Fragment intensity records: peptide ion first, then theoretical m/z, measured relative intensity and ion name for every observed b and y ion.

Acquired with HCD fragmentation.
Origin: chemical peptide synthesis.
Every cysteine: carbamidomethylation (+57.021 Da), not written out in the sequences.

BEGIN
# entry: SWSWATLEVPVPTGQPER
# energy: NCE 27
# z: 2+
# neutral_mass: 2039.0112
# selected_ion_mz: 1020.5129
Peak m/z	Rel. Int. [%]	assignment
175.119	2.0	y1
274.119	5.0	b2
361.151	3.0	b3
401.214	7.0	y3
547.230	1.0	b4
586.294	2.0	y5
618.267	3.0	b5
719.315	2.0	b6
784.395	27.0	y7
832.399	7.0	b7
883.463	2.0	y8
961.441	6.0	b8
980.516	100.0	y9
1060.510	6.0	b9
1079.584	25.0	y10
1208.627	25.0	y11
1256.631	1.0	b11
1321.711	11.0	y12
1422.759	16.0	y13
1493.796	8.0	y14
END

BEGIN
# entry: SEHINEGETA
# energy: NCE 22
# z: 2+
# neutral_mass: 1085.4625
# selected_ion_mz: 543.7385
Peak m/z	Rel. Int. [%]	assignment
191.103	69.0	y2
320.145	2.0	y3
354.141	3.0	b3
377.167	1.0	y4
384.170	1.0	b7++
448.691	17.0	b8++
467.225	7.0	b4
499.215	63.0	b9++
506.209	2.0	y5
581.268	6.0	b5
620.252	2.0	y6
710.310	11.0	b6
767.332	8.0	b7
896.374	100.0	b8
997.422	7.0	b9
END

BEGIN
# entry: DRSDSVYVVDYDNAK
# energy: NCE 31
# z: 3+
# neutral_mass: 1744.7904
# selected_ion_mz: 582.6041
Peak m/z	Rel. Int. [%]	assignment
147.113	10.0	y1
218.150	5.0	y2
224.114	1.0	y4++
332.193	12.0	y3
412.183	8.0	b7++
412.693	7.0	y7++
447.220	9.0	y4
461.717	2.0	b8++
474.194	6.0	b4
561.226	20.0	b5
610.283	36.0	y5
660.295	87.0	b6
725.310	74.0	y6
823.358	98.0	b7
824.378	100.0	y7
922.427	37.0	b8
923.447	33.0	y8
1086.510	5.0	y9
1136.522	2.0	b10
END

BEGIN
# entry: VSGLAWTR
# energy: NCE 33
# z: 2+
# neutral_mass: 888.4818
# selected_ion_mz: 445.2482
Peak m/z	Rel. Int. [%]	assignment
175.119	12.0	y1
187.108	15.0	b2
244.129	5.0	b3
276.167	5.0	y2
462.246	20.0	y3
533.283	50.0	y4
646.367	9.0	y5
703.389	76.0	y6
790.421	100.0	y7
END

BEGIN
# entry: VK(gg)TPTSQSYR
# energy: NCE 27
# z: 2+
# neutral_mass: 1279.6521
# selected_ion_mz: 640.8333
Peak m/z	Rel. Int. [%]	assignment
175.119	2.0	y1
342.214	30.0	b2
419.706	1.0	y7++
425.214	2.0	y3
443.261	34.0	b3
470.230	3.0	y8++
553.273	1.0	y4
591.299	16.0	y9++
640.305	30.0	y5
741.353	3.0	y6
838.405	91.0	y7
939.453	100.0	y8
1106.548	1.0	b9
END

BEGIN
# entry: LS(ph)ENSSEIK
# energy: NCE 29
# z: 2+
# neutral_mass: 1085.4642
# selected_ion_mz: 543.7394
Peak m/z	Rel. Int. [%]	assignment
147.113	69.0	y1
260.197	100.0	y2
281.090	27.0	b2
339.177	4.0	y6++
389.239	16.0	y3
410.132	8.0	b3
476.271	35.0	y4
563.304	69.0	y5
677.346	94.0	y6
806.389	51.0	y7
973.387	50.0	y8
END

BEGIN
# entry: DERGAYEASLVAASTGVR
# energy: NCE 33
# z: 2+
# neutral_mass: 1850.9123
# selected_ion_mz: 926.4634
Peak m/z	Rel. Int. [%]	assignment
175.119	8.0	y1
245.077	1.0	b2
331.209	1.0	y3
401.178	4.0	b3
519.289	2.0	y5
590.326	3.0	y6
596.286	2.0	b11++
661.363	5.0	y7
760.431	3.0	y8
804.429	13.0	y16++
821.342	3.0	b7
868.950	100.0	y17++
873.515	3.0	y9
892.380	1.0	b8
960.547	4.0	y10
979.412	1.0	b9
1031.584	9.0	y11
1092.496	2.0	b10
1160.627	4.0	y12
1191.564	2.0	b11
1262.601	1.0	b12
1323.690	3.0	y13
1333.638	1.0	b13
1394.727	1.0	y14
1451.749	5.0	y15
END

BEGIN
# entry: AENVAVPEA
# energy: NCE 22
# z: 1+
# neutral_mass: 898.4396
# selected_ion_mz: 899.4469
Peak m/z	Rel. Int. [%]	assignment
315.130	2.0	b3
316.150	18.0	y3
414.198	6.0	b4
415.219	6.0	y4
485.235	26.0	b5
486.256	1.0	y5
584.304	100.0	b6
END

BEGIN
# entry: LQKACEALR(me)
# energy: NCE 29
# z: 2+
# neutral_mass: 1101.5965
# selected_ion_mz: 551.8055
Peak m/z	Rel. Int. [%]	assignment
189.135	10.0	y1
242.150	41.0	b2
302.219	3.0	y2
370.245	3.0	b3
373.256	7.0	y3
431.234	96.0	y7++
441.282	11.0	b4
495.263	18.0	y8++
502.298	9.0	y4
601.313	2.0	b5
662.329	40.0	y5
733.366	91.0	y6
861.461	100.0	y7
989.520	3.0	y8
END

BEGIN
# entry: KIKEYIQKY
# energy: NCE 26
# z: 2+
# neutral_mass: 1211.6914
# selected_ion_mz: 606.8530
Peak m/z	Rel. Int. [%]	assignment
182.081	4.0	y1
242.186	13.0	b2
310.176	39.0	y2
370.281	8.0	b3
438.235	9.0	y3
452.269	4.0	b7++
486.263	13.0	y7++
499.324	5.0	b4
516.316	100.0	b8++
542.805	8.0	y8++
551.319	5.0	y4
662.387	10.0	b5
714.382	11.0	y5
775.471	27.0	b6
843.425	16.0	y6
903.530	68.0	b7
971.520	51.0	y7
1031.625	3.0	b8
1084.604	25.0	y8
END

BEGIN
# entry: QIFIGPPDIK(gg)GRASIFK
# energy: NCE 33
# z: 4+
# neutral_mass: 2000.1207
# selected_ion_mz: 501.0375
Peak m/z	Rel. Int. [%]	assignment
147.113	6.0	y1
242.150	6.0	b2
294.181	8.0	y2
389.218	4.0	b3
389.732	2.0	y7++
449.258	3.0	y11+++
481.609	14.0	y12+++
500.616	2.0	y13+++
502.302	1.0	b4
510.801	5.0	y8++
559.324	11.0	b5
567.343	14.0	y9++
587.333	1.0	y15+++
624.857	13.0	y10++
673.383	100.0	y11++
721.909	9.0	y12++
750.420	15.0	y13++
778.457	5.0	y7
806.962	1.0	y14++
1020.595	4.0	y8
1133.679	1.0	y9
1248.706	1.0	y10
1345.759	2.0	y11
END

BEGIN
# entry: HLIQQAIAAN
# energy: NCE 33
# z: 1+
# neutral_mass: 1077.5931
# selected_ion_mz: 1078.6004
Peak m/z	Rel. Int. [%]	assignment
251.150	100.0	b2
364.234	50.0	b3
492.293	35.0	b4
620.352	38.0	b5
691.389	87.0	b6
804.473	32.0	b7
875.510	30.0	b8
946.547	7.0	b9
END

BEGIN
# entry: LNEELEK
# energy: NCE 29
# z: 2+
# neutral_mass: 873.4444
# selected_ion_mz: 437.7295
Peak m/z	Rel. Int. [%]	assignment
147.113	35.0	y1
228.134	23.0	b2
276.155	14.0	y2
357.177	3.0	b3
389.239	24.0	y3
486.219	8.0	b4
518.282	18.0	y4
647.325	51.0	y5
761.368	100.0	y6
END